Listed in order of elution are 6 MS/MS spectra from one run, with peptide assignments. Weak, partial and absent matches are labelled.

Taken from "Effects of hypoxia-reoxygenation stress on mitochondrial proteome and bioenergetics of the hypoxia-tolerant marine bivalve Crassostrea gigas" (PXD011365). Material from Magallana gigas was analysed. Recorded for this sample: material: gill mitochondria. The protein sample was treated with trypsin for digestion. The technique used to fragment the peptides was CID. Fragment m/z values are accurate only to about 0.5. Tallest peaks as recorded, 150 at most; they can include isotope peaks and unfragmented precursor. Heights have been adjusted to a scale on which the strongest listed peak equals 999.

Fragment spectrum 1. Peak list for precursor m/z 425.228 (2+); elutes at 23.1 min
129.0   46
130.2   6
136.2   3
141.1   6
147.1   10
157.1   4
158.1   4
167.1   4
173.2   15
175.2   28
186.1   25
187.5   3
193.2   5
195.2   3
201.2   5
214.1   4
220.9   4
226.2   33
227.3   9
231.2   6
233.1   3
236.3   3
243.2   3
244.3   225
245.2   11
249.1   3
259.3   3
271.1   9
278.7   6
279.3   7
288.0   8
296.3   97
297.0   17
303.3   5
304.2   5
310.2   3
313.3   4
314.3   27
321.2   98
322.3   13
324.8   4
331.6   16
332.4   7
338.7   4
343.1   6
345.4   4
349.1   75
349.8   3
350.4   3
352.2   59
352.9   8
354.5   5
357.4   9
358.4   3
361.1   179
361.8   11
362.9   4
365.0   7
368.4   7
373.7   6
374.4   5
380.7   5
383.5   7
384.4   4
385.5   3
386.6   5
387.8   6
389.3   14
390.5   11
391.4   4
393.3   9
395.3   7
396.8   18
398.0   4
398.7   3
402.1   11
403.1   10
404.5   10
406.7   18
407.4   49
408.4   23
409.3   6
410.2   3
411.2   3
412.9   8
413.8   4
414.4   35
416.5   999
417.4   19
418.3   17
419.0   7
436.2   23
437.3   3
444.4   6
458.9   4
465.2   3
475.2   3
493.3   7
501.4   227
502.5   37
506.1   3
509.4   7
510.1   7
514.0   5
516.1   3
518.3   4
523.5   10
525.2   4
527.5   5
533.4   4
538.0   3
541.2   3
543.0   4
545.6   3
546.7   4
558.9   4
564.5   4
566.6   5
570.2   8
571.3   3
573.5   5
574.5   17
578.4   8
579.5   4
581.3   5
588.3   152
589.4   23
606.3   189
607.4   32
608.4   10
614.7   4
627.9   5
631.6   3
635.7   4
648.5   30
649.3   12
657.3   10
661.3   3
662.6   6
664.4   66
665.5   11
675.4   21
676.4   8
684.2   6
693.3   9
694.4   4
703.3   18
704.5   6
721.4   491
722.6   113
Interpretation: GAGYSGLPK
Assignment confidence: 98%
Precursor neutral mass: 848.441 Da
Peak annotations:
| m/z | ion |
|---|---|
| 129.0 | b2 |
| 186.1 | b3 |
| 226.2 | y2-H2O |
| 244.3 | y2 |
| 321.2 | a4 |
| 349.1 | b4 |
| 361.1 | y7++ |
| 414.4 | y4 |
| 416.5 | precursor-H2O++ |
| 436.2 | b5 |
| 437.3 | b5 M+1 |
| 501.4 | y5 |
| 502.5 | y5 M+1 |
| 588.3 | b7-H2O |
| 589.4 | b7-H2O M+1 |
| 606.3 | b7 |
| 607.4 | b7 M+1 |
| 664.4 | y6 |
| 665.5 | y6 M+1 |
| 675.4 | a8 |
| 721.4 | y7 |
| 722.6 | y7 M+1 |

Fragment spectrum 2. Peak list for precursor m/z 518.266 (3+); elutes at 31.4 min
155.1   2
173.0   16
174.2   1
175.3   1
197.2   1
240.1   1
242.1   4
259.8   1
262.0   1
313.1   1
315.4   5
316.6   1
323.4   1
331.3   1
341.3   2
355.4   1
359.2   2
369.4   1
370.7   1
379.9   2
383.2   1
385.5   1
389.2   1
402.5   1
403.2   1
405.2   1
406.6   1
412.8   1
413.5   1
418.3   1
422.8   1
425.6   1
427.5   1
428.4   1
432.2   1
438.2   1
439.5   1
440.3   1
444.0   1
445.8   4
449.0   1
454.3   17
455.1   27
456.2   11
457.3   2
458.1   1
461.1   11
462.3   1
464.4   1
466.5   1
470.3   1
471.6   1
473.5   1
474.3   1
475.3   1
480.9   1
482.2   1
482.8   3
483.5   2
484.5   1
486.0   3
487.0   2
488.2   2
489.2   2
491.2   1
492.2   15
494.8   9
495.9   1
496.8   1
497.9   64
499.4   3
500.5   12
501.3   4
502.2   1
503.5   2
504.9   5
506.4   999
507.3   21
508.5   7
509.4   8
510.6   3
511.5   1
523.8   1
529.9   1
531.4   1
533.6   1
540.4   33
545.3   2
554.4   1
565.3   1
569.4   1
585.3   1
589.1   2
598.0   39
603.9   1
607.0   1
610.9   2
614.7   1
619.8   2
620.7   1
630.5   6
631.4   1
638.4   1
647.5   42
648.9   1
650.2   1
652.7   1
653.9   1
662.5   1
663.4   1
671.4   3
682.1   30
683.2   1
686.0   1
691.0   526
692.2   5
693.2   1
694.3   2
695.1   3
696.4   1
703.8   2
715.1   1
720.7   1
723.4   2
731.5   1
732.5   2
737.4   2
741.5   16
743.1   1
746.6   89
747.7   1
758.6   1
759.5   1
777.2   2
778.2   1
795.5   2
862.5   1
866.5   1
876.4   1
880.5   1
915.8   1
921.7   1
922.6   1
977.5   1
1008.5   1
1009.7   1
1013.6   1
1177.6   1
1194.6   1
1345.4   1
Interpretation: no confident match
Precursor neutral mass: 1551.776 Da

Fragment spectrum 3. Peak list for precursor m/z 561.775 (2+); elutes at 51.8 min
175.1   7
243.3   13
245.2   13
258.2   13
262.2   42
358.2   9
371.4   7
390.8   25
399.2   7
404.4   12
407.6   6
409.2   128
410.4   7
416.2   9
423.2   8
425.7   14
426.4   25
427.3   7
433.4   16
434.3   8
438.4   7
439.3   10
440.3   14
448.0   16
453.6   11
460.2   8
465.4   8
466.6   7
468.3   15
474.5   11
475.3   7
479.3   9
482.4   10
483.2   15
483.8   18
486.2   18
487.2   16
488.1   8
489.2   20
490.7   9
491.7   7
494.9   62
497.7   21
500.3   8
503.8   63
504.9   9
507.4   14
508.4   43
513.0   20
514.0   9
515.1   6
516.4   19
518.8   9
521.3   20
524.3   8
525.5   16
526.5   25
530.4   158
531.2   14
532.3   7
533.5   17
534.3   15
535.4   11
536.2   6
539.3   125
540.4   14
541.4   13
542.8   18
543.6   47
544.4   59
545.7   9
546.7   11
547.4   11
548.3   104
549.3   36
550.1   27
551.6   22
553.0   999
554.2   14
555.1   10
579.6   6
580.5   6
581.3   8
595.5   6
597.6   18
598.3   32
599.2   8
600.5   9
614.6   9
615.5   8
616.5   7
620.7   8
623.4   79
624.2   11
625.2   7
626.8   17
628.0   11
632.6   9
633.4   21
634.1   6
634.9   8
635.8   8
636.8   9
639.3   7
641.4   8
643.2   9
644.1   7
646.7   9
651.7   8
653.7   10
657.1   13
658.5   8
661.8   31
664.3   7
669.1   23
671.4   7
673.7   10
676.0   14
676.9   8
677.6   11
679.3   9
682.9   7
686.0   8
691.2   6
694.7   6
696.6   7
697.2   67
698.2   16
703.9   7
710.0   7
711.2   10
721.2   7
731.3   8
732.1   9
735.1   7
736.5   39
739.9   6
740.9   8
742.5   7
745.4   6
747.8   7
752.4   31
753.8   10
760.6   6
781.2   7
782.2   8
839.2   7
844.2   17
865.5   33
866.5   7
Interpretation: QELEDVFSR
Assignment confidence: 98%
Precursor neutral mass: 1121.535 Da
Peak annotations:
| m/z | ion |
|---|---|
| 262.2 | y2 |
| 409.2 | y3 |
| 410.4 | y3 M+1 |
| 497.7 | y8++ |
| 508.4 | y4 |
| 553.0 | precursor-H2O++ |
| 598.3 | b5-NH3 |
| 599.2 | b5-NH3 M+1 |
| 623.4 | y5 |
| 752.4 | y6 |
| 865.5 | y7 |
| 866.5 | y7 M+1 |

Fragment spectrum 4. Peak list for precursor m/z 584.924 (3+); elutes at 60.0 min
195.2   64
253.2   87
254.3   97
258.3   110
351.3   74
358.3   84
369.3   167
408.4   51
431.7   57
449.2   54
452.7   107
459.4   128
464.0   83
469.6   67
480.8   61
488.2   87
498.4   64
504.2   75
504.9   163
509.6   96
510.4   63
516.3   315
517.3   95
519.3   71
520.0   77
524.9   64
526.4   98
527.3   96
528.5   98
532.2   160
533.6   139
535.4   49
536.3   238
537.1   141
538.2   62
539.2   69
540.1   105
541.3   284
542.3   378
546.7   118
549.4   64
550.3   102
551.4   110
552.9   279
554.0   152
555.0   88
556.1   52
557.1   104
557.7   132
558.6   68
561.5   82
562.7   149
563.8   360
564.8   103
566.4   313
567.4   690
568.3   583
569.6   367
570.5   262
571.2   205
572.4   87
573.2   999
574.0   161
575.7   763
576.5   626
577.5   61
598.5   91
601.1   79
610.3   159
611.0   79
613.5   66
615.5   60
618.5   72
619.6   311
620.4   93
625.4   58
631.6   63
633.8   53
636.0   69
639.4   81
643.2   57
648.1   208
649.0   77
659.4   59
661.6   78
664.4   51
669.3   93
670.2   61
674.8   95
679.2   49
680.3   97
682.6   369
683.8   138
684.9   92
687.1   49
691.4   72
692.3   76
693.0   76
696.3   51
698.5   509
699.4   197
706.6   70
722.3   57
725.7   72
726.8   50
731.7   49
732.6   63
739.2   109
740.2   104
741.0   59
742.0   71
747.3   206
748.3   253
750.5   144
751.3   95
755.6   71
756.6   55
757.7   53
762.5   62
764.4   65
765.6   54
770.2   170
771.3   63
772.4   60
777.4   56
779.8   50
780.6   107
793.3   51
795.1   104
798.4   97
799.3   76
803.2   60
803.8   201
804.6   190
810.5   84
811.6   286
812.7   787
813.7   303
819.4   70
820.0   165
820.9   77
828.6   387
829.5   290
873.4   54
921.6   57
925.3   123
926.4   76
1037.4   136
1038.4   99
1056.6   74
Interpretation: no peptide assigned
Precursor neutral mass: 1751.750 Da

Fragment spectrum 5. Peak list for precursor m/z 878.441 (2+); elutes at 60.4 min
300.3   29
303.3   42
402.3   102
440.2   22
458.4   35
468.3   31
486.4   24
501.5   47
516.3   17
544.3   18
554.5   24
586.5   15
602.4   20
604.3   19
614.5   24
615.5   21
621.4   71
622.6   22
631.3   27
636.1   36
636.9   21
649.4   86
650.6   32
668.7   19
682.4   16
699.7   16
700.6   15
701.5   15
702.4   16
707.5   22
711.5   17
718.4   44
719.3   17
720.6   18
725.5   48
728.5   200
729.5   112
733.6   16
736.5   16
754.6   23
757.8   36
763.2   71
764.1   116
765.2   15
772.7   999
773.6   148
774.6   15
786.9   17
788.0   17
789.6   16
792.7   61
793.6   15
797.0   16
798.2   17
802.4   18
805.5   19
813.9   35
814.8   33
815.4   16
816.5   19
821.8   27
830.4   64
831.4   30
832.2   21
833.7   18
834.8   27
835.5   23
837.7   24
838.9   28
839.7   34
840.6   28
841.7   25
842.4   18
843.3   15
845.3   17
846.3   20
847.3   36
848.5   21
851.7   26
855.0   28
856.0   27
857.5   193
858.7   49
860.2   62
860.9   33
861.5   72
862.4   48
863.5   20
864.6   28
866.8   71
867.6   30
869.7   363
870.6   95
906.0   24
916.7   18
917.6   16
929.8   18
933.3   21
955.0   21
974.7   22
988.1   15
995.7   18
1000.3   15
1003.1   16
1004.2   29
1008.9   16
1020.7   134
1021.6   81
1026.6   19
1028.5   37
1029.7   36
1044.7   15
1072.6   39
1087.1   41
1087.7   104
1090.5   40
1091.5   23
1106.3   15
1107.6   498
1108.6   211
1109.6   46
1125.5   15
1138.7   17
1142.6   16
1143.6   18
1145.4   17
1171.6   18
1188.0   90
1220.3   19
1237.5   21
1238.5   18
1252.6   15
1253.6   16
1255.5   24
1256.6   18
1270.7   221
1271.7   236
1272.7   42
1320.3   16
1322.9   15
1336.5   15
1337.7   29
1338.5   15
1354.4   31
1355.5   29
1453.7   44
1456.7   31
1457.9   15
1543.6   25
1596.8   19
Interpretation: unidentified
Precursor neutral mass: 1754.867 Da

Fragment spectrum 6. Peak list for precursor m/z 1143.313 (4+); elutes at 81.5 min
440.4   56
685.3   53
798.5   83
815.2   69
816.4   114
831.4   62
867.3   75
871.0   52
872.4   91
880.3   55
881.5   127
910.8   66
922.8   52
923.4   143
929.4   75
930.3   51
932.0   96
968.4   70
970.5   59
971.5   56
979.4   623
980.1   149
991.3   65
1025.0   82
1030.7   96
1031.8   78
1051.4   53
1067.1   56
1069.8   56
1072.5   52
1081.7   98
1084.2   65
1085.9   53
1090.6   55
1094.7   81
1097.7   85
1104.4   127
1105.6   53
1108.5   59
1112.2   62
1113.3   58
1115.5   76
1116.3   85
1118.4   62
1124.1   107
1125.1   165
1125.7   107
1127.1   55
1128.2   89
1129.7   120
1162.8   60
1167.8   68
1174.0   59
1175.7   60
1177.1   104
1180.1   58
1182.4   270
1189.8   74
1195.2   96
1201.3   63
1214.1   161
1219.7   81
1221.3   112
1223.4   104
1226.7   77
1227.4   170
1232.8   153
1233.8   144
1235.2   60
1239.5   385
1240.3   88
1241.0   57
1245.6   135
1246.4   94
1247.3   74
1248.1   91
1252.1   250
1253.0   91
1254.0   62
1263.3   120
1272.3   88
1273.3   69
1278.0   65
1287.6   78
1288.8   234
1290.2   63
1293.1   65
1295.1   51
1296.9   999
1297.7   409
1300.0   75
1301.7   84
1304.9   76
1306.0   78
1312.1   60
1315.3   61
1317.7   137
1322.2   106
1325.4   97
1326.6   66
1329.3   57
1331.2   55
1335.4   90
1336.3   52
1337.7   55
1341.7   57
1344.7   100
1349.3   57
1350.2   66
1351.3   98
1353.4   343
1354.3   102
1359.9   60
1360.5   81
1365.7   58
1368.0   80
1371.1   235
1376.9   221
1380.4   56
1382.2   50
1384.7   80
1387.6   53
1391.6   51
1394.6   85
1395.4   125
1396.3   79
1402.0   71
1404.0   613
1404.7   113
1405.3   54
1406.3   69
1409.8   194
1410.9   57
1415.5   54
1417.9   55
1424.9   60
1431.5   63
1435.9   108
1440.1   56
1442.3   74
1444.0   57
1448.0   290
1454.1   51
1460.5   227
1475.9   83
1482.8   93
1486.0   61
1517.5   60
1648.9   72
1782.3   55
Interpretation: no peptide assigned
Precursor neutral mass: 4569.223 Da